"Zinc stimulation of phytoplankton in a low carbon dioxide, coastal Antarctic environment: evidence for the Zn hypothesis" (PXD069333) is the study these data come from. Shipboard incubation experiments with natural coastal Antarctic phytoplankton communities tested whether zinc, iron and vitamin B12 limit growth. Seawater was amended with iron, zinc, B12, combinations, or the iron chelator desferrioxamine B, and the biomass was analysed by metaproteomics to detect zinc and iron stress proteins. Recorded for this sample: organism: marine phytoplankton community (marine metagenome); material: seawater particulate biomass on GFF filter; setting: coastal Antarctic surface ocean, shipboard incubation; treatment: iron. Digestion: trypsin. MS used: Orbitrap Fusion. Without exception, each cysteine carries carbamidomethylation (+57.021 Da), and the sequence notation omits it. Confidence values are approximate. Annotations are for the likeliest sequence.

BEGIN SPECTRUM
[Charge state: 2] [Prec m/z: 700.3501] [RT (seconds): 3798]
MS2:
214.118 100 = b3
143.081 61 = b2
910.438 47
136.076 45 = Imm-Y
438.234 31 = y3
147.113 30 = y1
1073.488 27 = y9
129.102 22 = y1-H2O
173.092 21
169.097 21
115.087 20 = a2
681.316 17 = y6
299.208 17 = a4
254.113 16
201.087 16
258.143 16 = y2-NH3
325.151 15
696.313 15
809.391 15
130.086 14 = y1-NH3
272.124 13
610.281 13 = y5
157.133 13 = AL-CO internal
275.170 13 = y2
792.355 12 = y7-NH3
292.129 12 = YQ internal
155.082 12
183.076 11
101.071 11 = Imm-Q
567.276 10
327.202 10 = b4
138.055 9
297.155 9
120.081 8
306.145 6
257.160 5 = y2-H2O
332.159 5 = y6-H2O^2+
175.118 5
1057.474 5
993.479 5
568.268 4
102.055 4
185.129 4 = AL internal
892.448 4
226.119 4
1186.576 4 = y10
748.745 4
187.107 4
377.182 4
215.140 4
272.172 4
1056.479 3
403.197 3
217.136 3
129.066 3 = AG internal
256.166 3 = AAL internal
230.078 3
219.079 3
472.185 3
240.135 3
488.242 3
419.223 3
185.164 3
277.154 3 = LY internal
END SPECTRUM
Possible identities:
#1 AAALYTQAGDYQK	0.99
Modified residues: none
Molecular formula: C62H94N16O21
Theoretical neutral mass: 1398.6779 Da
Matched intensity: 61%
Backbone bonds with an ion: 8 of 12
Measured neutral mass: 1398.686 Da
Residues the ladder does not order: Y5-Q7, G9-D10